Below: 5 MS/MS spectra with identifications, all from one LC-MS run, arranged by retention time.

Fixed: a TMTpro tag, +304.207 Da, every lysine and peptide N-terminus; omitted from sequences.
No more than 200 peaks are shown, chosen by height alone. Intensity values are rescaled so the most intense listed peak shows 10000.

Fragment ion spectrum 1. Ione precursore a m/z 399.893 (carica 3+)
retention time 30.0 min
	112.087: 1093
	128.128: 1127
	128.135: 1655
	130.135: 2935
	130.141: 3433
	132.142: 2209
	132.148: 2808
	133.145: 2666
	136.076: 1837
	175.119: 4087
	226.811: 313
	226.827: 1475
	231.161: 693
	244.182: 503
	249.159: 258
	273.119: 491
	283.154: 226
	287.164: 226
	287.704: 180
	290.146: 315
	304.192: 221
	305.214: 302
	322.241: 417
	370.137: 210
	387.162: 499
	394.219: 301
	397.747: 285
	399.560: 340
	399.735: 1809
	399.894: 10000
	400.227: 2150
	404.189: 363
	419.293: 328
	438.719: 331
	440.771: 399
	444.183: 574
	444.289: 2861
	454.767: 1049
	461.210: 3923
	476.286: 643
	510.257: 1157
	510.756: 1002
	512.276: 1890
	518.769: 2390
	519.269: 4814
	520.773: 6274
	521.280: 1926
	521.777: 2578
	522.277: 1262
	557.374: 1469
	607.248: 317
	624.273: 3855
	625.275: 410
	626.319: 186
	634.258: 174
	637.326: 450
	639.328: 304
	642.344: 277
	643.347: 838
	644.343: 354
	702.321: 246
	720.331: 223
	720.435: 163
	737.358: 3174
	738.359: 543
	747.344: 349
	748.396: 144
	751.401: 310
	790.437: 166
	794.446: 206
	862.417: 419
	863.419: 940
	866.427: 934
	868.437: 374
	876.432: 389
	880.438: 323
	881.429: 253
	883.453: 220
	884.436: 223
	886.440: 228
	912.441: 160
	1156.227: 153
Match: RLYGNDR (confident, 99%)
Assignments: 399.894: prec+++ | 175.119: y1 | 461.210: y4 | 624.273: y5 | 130.141: reporter ion | 737.358: y6 | 130.135: reporter ion | 132.148: reporter ion | 133.145: reporter ion | 132.142: reporter ion | 400.227: prec+++ M+1 | 512.276: b6++ | 136.076: imm. Y | 128.135: reporter ion | 557.374: b2-NH3 | 128.128: reporter ion | 112.087: imm. R-NH3 | 454.767: b5++ | 231.161: b1++ | 444.183: y4-NH3 | 738.359: y6 M+1 | 387.162: y3-NH3 | 273.119: y2-NH3 | 625.275: y5 M+1 | 404.189: y3 | 607.248: y5-NH3 | 290.146: y2 | 305.214: intact tag | 394.219: prec-NH3+++ | 397.747: b4++ | 720.331: y6-NH3 | 287.704: b2++ | 720.435: b3-NH3

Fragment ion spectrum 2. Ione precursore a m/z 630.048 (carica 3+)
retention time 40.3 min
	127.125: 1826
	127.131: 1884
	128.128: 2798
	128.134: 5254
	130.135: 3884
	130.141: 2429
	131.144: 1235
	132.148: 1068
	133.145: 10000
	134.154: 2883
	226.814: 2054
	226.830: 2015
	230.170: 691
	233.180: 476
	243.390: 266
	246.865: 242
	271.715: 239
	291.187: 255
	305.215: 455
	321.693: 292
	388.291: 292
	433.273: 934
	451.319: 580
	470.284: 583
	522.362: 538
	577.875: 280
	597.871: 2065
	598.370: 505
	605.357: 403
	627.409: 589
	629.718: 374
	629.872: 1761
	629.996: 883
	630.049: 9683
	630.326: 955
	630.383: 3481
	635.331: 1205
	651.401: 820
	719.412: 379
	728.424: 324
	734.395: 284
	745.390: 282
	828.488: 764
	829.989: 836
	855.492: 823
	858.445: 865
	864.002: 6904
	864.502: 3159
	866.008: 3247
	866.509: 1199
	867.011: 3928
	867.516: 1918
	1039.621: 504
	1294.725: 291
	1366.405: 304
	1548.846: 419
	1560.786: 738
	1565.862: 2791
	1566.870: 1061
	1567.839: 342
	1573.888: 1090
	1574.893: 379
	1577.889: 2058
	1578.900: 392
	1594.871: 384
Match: QSDVAKEAK (probable, 90%)
Assignments: 133.145: reporter ion | 630.049: prec+++ | 128.134: reporter ion | 130.135: reporter ion | 630.383: prec+++ M+1 | 134.154: reporter ion | 128.128: reporter ion | 130.141: reporter ion | 127.131: reporter ion | 127.125: reporter ion | 131.144: reporter ion | 635.331: b3 | 132.148: reporter ion | 433.273: b1 | 651.401: y3 | 627.409: y6++ | 451.319: y1 | 522.362: y2 | 305.215: intact tag | 719.412: b8++ | 728.424: y8++ | 734.395: b4 | 577.875: y5++

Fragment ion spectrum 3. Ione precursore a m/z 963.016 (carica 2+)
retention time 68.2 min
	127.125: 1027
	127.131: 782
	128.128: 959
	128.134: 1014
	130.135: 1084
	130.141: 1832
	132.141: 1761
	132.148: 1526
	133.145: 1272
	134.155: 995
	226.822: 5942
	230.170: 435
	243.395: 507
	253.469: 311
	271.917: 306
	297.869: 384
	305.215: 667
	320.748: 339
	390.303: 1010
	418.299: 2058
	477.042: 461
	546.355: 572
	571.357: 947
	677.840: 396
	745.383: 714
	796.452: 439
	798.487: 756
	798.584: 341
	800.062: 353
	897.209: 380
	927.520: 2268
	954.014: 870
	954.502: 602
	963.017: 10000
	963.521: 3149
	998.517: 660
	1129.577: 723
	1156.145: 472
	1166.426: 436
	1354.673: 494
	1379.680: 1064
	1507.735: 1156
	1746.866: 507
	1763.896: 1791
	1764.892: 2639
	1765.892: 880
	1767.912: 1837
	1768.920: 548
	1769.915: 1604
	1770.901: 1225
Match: IQSYSDENLPVSIR (probable, 90%)
Assignments: 963.017: prec++ | 963.521: prec++ M+1 | 927.520: y8 | 418.299: b1 | 130.141: reporter ion | 132.141: reporter ion | 132.148: reporter ion | 133.145: reporter ion | 1507.735: y13 | 130.135: reporter ion | 1379.680: y12 | 127.125: reporter ion | 128.134: reporter ion | 390.303: a1 | 134.155: reporter ion | 128.128: reporter ion | 571.357: y5 | 954.014: prec-H2O++ | 127.131: reporter ion | 798.487: y7 | 1129.577: y10 | 305.215: intact tag | 998.517: b6 | 954.502: prec-NH3++ | 546.355: b2 | 1354.673: b9 | 796.452: b4

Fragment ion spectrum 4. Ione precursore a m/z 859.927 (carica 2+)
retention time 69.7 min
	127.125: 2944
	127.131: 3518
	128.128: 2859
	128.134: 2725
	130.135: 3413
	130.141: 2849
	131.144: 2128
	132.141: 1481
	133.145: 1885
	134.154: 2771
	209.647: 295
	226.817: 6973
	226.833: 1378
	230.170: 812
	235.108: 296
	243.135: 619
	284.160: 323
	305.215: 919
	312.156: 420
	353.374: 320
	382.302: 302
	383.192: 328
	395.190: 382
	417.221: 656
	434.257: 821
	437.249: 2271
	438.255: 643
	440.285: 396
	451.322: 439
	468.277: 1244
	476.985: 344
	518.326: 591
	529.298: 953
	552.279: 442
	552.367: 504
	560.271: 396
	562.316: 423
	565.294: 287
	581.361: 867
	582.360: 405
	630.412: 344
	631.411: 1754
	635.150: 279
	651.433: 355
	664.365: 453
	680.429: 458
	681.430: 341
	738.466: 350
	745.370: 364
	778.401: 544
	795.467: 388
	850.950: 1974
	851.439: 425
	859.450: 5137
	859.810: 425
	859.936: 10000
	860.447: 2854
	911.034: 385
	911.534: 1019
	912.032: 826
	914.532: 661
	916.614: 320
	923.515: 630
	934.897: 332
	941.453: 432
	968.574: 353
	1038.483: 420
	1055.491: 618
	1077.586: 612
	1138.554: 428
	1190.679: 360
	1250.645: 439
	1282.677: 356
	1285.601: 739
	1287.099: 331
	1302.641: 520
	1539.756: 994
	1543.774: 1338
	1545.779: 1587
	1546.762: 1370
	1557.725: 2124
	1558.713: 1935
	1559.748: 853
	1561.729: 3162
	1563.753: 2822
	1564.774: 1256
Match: EMVNFTFEQNR (probable, 90%)
Assignments: 127.131: reporter ion | 130.135: reporter ion | 127.125: reporter ion | 128.128: reporter ion | 130.141: reporter ion | 134.154: reporter ion | 128.134: reporter ion | 131.144: reporter ion | 133.145: reporter ion | 132.141: reporter ion | 305.215: intact tag | 434.257: b1 | 1285.601: y10 | 417.221: y3 | 1055.491: y8 | 778.401: b4 | 1302.641: b8 | 664.365: b3 | 941.453: y7 | 1038.483: y8-NH3 | 565.294: b2

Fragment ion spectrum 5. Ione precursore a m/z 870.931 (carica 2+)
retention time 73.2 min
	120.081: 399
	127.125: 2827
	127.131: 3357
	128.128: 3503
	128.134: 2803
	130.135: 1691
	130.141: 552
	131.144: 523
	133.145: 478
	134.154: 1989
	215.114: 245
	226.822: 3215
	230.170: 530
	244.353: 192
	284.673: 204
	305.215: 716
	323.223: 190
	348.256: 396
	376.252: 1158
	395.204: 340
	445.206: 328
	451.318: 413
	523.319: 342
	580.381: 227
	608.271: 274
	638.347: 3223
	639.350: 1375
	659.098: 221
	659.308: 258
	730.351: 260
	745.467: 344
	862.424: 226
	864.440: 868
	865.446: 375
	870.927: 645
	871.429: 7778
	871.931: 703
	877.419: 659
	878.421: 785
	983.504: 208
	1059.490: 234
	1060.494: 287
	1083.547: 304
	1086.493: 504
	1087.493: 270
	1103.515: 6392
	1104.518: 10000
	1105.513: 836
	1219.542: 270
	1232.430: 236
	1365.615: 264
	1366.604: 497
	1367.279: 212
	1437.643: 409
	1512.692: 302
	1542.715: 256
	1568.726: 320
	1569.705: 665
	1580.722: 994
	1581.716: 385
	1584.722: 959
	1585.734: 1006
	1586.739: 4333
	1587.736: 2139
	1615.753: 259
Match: AFDPEFAYTYGR (confident, 99%)
Assignments: 1103.515: y9 | 128.128: reporter ion | 127.131: reporter ion | 638.347: b3 | 127.125: reporter ion | 128.134: reporter ion | 134.154: reporter ion | 130.135: reporter ion | 639.350: b3 M+1 | 376.252: b1 | 864.440: b5 | 305.215: intact tag | 877.419: y7 | 870.927: prec++ | 130.141: reporter ion | 131.144: reporter ion | 1086.493: y9-NH3 | 133.145: reporter ion | 120.081: imm. F | 348.256: a1 | 865.446: b5 M+1 | 523.319: b2 | 395.204: y3 | 445.206: PEFA internal | 608.271: PEFAY internal | 1087.493: y9-NH3 M+1 | 1365.615: y11 | 730.351: y6 | 659.308: y5 | 215.114: y2-NH3 | 862.424: prec-NH3++

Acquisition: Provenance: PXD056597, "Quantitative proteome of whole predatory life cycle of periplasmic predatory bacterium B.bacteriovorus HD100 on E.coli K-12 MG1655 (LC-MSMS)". Species sampled: Bdellovibrio bacteriovorus HD100. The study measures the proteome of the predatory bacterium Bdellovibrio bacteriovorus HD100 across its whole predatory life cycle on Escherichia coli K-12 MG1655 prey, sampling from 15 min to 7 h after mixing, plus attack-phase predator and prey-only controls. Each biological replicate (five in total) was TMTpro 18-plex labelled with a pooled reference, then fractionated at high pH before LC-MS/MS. Recorded for this sample: strain: HD100 and K-12 MG1655; material: cell pellet; genotype: wild type; medium: Ca/HEPES buffer. Enzyme used for proteolysis: trypsin. For these measurements the instrument was Orbitrap Fusion Lumos.